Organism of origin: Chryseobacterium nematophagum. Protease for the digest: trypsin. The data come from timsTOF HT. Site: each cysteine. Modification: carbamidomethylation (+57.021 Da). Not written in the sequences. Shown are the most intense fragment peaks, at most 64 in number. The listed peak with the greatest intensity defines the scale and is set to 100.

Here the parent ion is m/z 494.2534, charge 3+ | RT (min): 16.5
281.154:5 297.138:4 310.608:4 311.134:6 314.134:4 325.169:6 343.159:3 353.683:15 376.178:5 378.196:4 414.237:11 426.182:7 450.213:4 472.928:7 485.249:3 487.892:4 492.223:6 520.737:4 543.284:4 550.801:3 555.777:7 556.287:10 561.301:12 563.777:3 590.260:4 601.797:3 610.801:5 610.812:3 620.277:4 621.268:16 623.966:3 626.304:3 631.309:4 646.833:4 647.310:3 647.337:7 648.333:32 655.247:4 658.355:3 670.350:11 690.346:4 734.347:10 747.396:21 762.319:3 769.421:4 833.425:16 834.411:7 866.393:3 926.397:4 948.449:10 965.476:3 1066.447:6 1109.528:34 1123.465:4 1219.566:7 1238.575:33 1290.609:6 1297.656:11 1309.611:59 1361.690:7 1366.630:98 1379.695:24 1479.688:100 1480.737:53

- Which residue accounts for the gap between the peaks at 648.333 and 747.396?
  Difference 99.063, in line with valine (V) (residue mass 99.068).

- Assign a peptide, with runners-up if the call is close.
  TSM[+15.9949]REIVSGKDNK
Estimated confidence: 99%
Also possible: none

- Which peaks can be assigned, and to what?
  y(3)+: 376.178
y(5)+: 561.301
y(5)++: 281.154
y(6)+: 648.333
y(7)+: 747.396
y(11)++: 646.833
y(12)+: 1379.695
y(12)++: 690.346
b(4)+: 492.223
b(5)+: 621.268
b(5)++: 311.134
b(6)+: 734.347
b(7)+: 833.425
b(11)++: 610.801
y(5)-H2O+: 543.284
y(6)-NH3+: 631.309
y(12)-H2O+: 1361.690
y(12)-CH4SO++: 658.355
b(6)-CH4SO+: 670.350
b(7)-CH4SO+: 769.421
b(11)-H2O++: 601.797
p+: 1480.737

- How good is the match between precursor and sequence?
  By calculation the m/z is 494.2523, which means an error of +2.2 ppm.

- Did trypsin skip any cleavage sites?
  Count: 2. Location: after R4 and K10.

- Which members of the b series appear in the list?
  b4, b5, b6, b7 and b11.

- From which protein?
  Lipocalin-like domain-containing protein (D1632_09260, A0A3M7LE70), residues 37 to 49 (other genes whose proteins hold it: 1).